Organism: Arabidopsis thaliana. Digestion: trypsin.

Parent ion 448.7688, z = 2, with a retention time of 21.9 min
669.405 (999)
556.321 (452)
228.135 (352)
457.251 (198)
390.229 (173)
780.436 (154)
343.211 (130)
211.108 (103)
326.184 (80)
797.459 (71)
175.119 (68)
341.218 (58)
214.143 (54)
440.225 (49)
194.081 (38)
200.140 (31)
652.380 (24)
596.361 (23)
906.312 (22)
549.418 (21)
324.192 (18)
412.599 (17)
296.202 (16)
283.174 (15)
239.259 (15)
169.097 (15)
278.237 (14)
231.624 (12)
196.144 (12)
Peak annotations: 175.119 -> y1 +R, 343.211 -> y3 +PA, 457.251 -> y4 +N, 556.321 -> y5 +V, 669.405 -> y6 +I, 797.459 -> y7 +Q, 228.135 -> b2 +VQ, 341.218 -> b3 +I, 326.184 -> y3-NH3, 440.225 -> y4-NH3, 652.380 -> y6-NH3, 780.436 -> y7-NH3, 211.108 -> b2-NH3, 324.192 -> b3-NH3, 200.140 -> a2, 169.097 -> PA internal
Shortlist:
  VQIVNPAR	0.99
Elemental formula: C39H69N13O11
Share of listed intensity explained: 87%
Bonds covered: 6 of 7
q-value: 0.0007
Neutral mass: 895.523 Da
Specificity: one end was not made by the enzyme
Stretches of unproven order: P6-A7